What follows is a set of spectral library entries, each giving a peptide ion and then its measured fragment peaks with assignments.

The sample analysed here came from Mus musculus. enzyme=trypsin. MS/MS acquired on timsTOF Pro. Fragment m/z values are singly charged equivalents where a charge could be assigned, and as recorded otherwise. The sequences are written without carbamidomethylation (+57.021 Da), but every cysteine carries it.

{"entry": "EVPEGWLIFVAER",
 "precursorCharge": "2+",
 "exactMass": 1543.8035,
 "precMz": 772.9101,
 "peakList": [[227.104, 91, "internal-PE"], [244.107, 85, "internal-GW"], [284.123, 271, "internal-PEG"], [304.161, 116, "y2"], [341.141, 86], [425.199, 98], [442.207, 125], [458.239, 105], [470.202, 190, "internal-PEGW"], [521.209, 59], [555.284, 71], [558.280, 59], [583.293, 175], [609.744, 102], [621.337, 193, "y5"], [659.866, 202], [660.352, 85], [667.777, 80], [693.209, 82], [709.393, 102], [721.356, 62], [734.418, 154, "y6"], [735.421, 213], [769.394, 57], [787.316, 158], [800.388, 75], [847.504, 835, "y7"], [914.506, 61], [914.904, 65], [965.489, 66], [965.956, 71], [966.990, 62], [993.414, 56], [1057.078, 59], [1090.600, 512, "y9"], [1115.506, 67], [1316.699, 1000, "y11"], [1361.631, 67], [1547.766, 71], [1926.955, 99]]}
Posterior probability: 99%

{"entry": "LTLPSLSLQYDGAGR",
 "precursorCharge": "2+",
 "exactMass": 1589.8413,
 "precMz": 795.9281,
 "peakList": [[280.164, 26, "internal-LPS-H2O"], [298.175, 30, "internal-LPS"], [310.211, 33, "b3-H2O"], [360.198, 51, "y4"], [367.195, 17], [385.208, 23, "internal-PSLS"], [476.228, 13], [480.285, 20], [494.294, 24, "b5-H2O"], [498.291, 26, "internal-PSLSL"], [512.307, 26, "b5"], [607.380, 12, "b6-H2O"], [621.261, 13, "y6-NH3"], [626.351, 34, "internal-PSLSLQ"], [638.288, 96, "y6"], [640.297, 12], [682.319, 11], [729.419, 13], [749.335, 17], [766.347, 225, "y7"], [879.431, 134, "y8"], [949.442, 31, "y9-NH3"], [966.466, 317, "y9"], [1007.478, 12], [1021.479, 29], [1030.576, 43], [1079.555, 76, "y10"], [1130.663, 14], [1149.563, 13, "y11-NH3"], [1166.584, 87, "y11"], [1245.613, 78, "y12-H2O"], [1263.634, 1000, "y12"], [1265.649, 31], [1288.625, 16], [1359.718, 21, "b13"], [1376.720, 241, "y13"], [1572.836, 37], [1588.897, 14], [1590.850, 28, "precursor"], [1806.873, 15]]}
Posterior probability: 99%

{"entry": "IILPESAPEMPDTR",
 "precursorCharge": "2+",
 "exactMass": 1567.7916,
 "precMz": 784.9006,
 "peakList": [[276.163, 173, "y2"], [333.183, 92], [414.192, 94, "y7-H2O++"], [483.186, 87], [488.244, 207, "y4"], [537.294, 103], [611.339, 155], [620.295, 88], [664.301, 101], [666.282, 89], [671.223, 98], [697.280, 85], [718.319, 85], [724.418, 127, "b7"], [732.215, 85], [752.132, 127], [771.583, 109], [776.221, 93], [787.092, 87], [833.512, 85], [845.378, 1000, "y7"], [863.873, 98], [898.827, 121], [907.773, 85], [916.412, 131, "y8"], [926.810, 94], [926.856, 84], [940.655, 120], [1003.448, 89, "y9"], [1006.456, 87], [1033.008, 107], [1101.926, 89], [1132.484, 124, "y10"], [1205.646, 106], [1229.546, 946, "y11"], [1343.634, 351], [1572.706, 316], [1878.912, 92], [1966.960, 108], [2142.069, 133]]}
Posterior probability: 99%